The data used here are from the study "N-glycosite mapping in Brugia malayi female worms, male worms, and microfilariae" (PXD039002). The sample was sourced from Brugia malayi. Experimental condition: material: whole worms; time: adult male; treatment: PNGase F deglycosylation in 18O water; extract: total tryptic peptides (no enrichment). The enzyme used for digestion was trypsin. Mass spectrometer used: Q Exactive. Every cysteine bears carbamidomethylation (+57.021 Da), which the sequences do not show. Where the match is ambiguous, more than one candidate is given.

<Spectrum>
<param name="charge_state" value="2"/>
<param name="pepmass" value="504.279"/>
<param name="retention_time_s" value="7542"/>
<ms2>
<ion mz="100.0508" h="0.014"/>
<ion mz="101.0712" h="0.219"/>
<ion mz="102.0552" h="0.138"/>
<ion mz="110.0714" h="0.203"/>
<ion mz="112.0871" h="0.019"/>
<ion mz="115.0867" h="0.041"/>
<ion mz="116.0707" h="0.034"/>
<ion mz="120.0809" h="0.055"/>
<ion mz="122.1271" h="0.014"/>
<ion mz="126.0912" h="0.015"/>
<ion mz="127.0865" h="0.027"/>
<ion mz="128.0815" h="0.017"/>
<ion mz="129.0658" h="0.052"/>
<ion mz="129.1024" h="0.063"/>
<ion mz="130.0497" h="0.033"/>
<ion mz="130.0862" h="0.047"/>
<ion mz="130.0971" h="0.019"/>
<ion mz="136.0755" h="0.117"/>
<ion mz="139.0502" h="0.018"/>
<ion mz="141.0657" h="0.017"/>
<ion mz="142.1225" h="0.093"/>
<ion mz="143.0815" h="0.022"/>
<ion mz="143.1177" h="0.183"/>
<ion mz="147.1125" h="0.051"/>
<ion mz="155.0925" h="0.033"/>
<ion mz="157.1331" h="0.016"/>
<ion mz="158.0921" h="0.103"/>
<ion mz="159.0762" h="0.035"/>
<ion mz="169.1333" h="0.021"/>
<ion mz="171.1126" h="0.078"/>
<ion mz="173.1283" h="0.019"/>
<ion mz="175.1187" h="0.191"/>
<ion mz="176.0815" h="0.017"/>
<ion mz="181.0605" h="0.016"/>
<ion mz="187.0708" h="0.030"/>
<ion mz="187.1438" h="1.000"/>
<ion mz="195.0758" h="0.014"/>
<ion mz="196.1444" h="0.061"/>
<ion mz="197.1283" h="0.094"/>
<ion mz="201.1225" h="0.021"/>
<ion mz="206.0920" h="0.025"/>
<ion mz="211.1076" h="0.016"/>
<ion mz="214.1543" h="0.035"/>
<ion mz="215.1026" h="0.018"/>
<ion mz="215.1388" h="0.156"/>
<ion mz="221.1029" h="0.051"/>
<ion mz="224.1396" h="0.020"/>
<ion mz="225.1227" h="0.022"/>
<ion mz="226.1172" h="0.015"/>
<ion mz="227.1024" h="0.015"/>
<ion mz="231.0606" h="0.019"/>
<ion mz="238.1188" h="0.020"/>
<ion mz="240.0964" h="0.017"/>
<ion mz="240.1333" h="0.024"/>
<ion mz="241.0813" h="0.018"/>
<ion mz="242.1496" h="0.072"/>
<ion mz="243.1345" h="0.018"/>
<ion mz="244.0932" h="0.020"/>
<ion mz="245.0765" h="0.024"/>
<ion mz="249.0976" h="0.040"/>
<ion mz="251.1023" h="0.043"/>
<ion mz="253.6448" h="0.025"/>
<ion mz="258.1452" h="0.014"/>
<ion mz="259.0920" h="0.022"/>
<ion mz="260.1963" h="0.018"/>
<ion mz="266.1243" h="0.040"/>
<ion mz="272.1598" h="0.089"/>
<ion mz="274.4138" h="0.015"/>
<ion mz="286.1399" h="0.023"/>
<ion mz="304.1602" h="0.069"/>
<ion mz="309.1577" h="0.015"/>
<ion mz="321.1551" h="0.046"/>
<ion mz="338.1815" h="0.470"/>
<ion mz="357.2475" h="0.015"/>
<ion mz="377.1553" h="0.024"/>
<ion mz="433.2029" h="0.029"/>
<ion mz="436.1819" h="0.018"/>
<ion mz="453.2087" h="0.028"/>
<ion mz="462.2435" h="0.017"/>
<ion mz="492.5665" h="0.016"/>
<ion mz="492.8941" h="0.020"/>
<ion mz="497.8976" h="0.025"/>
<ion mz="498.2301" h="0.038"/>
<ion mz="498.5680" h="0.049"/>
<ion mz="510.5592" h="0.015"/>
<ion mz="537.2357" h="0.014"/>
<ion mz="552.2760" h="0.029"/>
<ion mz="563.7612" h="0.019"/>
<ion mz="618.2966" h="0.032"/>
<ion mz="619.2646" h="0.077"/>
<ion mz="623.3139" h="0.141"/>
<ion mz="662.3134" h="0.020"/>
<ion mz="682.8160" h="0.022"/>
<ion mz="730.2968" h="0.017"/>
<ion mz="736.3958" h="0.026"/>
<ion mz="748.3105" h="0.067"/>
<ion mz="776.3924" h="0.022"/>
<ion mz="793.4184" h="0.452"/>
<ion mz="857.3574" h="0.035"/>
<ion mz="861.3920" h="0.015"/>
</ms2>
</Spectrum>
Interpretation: TIGIAVDYR
ID confidence: 0.99
Modifications: none
Calculated mass: 1006.5447 Da
Cleavages seen: 7 of 8
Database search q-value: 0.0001
From protein: 60S ribosomal protein L13 (bma-rpl-13, A0A1S0T0D4)
Residues: 93-101
Protein's organism: Brugia malayi
Neutral mass: 1006.543 Da
Assignments:
112.09: immonium R-NH3
136.08: immonium Y
143.12: IG-CO internal
158.09: y1-NH3+
171.11: IG internal
175.12: y1+
187.14: a2+
197.13: b2-H2O+
215.10: VD internal
215.14: b2+
242.15: GIA internal
272.16: b3+
286.14: AVD internal
321.16: y2-NH3+
338.18: y2+
436.18: y3-NH3+
453.21: y3+
552.28: y4+
623.31: y5+
736.40: y6+
776.39: y7-NH3+
793.42: y7+